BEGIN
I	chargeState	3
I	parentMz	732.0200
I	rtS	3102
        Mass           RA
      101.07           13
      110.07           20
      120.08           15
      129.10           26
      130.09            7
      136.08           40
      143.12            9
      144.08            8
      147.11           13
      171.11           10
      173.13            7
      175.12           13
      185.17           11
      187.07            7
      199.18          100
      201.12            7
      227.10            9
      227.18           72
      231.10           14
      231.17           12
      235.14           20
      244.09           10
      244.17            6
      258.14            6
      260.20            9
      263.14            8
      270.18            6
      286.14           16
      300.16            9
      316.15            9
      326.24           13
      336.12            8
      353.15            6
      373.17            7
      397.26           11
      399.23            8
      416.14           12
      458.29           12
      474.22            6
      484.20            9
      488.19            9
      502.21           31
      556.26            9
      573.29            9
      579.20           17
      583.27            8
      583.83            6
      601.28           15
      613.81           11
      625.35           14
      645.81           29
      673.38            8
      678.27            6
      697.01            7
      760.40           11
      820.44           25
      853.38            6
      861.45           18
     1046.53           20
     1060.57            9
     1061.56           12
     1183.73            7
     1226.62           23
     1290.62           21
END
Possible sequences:
* LIVYGDQDPM[Oxidation]GQTSFEHLK [confident]
PTMs: oxidation on M10 | Precursor mass error: -1.4 ppm | Intensity explained: 57% | Bond coverage: 10 of 18 | Protein match: Putative protein-lysine deacylase ABHD14B (ABHD14B, Q96IU4) | Residues: 155-173 | Stretches of unproven order: G5-D8, P9-M10, G11-Q12, S14-E16
Fragment matches: 101.07 is imm. Q | 110.07 is imm. H | 120.08 is imm. F | 129.10 is y1-H2O | 130.09 is y1-NH3 | 136.08 is imm. Y | 147.11 is y1 | 199.18 is a2 | 227.18 is b2 | 235.14 is internal VY-CO | 244.09 is internal DQ | 260.20 is y2 | 263.14 is internal VY | 326.24 is b3 | 336.12 is internal YGD | 397.26 is y3 | 416.14 is internal GDQD | 613.81 is y11-CH4SO²⁺ | 645.81 is y11²⁺ | 760.40 is y6 | 853.38 is y15²⁺ | 861.45 is y7 | 1046.53 is y9 | 1226.62 is y11-CH4SO | 1290.62 is y11

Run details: Sampled organism(s): Homo sapiens. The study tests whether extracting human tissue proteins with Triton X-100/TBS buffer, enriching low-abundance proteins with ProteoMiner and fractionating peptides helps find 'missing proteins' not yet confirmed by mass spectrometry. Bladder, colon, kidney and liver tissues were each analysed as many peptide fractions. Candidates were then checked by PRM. Sample details: material: liver tissue; method: LC-MS/MS, Q Exactive HF. The fragments were produced by HCD.